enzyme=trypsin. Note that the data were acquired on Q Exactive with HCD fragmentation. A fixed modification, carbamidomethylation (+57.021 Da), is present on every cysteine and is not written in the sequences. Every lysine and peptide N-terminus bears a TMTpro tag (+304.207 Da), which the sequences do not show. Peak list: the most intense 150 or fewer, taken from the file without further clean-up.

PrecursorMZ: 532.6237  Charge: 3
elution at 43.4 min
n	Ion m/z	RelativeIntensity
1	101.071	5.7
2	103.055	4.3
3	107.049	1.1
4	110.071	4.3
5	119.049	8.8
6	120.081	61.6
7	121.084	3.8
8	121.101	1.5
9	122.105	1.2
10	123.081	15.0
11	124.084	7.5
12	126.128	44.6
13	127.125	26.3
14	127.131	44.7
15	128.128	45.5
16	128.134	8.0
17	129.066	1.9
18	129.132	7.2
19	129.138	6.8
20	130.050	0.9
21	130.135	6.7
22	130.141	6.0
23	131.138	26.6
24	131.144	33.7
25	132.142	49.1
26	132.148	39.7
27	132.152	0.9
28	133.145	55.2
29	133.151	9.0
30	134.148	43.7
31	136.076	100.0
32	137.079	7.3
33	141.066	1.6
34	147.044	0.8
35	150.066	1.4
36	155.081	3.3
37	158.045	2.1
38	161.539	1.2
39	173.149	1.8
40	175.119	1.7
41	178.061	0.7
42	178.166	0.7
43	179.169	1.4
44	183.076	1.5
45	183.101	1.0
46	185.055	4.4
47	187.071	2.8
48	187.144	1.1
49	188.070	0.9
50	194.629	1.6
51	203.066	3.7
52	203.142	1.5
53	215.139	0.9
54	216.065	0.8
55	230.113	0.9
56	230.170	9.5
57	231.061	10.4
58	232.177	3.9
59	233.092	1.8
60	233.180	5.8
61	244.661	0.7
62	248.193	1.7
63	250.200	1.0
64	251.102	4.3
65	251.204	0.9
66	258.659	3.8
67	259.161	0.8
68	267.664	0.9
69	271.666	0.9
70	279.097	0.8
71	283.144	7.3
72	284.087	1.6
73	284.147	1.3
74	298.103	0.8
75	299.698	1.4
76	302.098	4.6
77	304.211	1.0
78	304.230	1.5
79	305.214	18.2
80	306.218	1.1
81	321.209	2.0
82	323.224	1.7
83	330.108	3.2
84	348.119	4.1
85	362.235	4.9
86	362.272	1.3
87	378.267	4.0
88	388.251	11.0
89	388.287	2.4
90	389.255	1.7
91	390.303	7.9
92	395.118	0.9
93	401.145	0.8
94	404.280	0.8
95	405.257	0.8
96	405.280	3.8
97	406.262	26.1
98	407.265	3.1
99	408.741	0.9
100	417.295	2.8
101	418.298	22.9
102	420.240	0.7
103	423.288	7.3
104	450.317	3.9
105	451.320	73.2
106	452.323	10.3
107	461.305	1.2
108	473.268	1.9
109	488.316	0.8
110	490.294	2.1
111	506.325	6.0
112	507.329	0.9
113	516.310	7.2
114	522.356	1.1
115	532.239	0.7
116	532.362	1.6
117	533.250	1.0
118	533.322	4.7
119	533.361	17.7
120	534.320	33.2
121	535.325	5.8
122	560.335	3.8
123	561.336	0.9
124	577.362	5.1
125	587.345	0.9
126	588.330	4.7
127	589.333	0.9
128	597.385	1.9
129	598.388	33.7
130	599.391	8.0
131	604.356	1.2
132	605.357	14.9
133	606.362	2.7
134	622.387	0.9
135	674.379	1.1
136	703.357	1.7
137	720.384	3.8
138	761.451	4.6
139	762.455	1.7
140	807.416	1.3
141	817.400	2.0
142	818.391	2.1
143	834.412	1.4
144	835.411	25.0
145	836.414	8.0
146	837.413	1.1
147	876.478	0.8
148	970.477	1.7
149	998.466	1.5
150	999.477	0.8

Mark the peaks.
101.07 Q immonium
120.08 F immonium
121.08 F immonium iso1
126.13 reporter
127.13 reporter
127.13 reporter
128.13 reporter
128.13 reporter
129.13 reporter
129.14 reporter
130.14 reporter
130.14 reporter
131.14 reporter
131.14 reporter
132.14 reporter
132.15 reporter
132.15 reporter
133.15 reporter
133.15 reporter
134.15 reporter
136.08 Y immonium
137.08 Y immonium iso1
187.07 int(AN(deam))
203.07 int(N(deam)D-CO)
231.06 int(N(deam)D)
251.10 int(DY-CO)
279.10 int(DY)
299.70 y2^2
302.10 int(AN(deam)D)
305.21 intact tag
306.22 intact tag iso1
378.27 a1
406.26 b1
407.27 b1 iso1
451.32 y1
452.32 y1 iso1
506.33 a2
507.33 a2 iso1
516.31 b2-H2O
534.32 b2
535.33 b2 iso1
577.36 a3
587.35 b3-H2O
588.33 b3-NH3
589.33 b3-NH3 iso1
598.39 y2
599.39 y2 iso1
605.36 b3
606.36 b3 iso1
703.36 b4-NH3
720.38 b4
761.45 y3
762.46 y3 iso1
807.42 a5
817.40 b5-H2O
818.39 b5-NH3
835.41 b5
836.41 b5 iso1
837.41 b5 iso2
876.48 y4
970.48 a6
998.47 b6
999.48 b6 iso1

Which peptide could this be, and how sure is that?
TQAN(deam)DYFK (99%)

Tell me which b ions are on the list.
b1, b2, b3, b4, b5 and b6.

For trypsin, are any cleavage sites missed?
None.

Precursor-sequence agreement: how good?
The calculated m/z is 532.6235, so the error is +0.3 ppm.

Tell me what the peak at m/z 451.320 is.
That peak, m/z 451.320, is y1: the last residue (K), charge 1+.